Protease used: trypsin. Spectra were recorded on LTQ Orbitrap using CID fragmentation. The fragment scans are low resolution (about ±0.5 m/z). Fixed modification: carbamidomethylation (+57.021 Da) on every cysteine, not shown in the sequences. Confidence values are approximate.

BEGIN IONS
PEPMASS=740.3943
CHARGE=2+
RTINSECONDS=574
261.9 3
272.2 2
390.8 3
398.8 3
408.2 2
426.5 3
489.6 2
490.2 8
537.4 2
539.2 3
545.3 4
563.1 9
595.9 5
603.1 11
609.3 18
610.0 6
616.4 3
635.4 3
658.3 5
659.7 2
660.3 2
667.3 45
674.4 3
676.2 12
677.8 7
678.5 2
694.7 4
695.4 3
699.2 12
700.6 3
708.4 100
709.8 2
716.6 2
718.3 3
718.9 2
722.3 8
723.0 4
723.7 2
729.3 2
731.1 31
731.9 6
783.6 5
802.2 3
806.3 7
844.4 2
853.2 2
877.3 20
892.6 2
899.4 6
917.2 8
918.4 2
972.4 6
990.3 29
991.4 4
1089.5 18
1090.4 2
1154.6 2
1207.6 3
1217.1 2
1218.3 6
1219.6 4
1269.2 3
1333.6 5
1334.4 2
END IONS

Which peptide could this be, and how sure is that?
M(+15.99)DKVIAKDTTVDK
Confidence: very high

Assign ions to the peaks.
261.9: y2, 563.1: y5, 806.3: y7, 877.3: y8, 990.3: y9, 1089.5: y10, 609.3: y11++, 390.8: b3, 490.2: b4, 603.1: b5, 674.4: b6, 802.2: b7, 917.2: b8, 1218.3: b11, 1333.6: b12, 972.4: y9-H2O, 899.4: b8-H2O, 667.3: b12++ or y12++, 731.1: precursor-H2O++, 918.4: b8 isotope, 991.4: y9 isotope, 1090.4: y10 isotope

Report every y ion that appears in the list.
y2, y5, y7, y8, y9, y10 and y11.

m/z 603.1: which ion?
m/z 603.1 is identified as b5, representing the first 5 residues (MDKVI), charge 1+.

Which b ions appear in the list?
b3, b4, b5, b6, b7, b8, b11 and b12.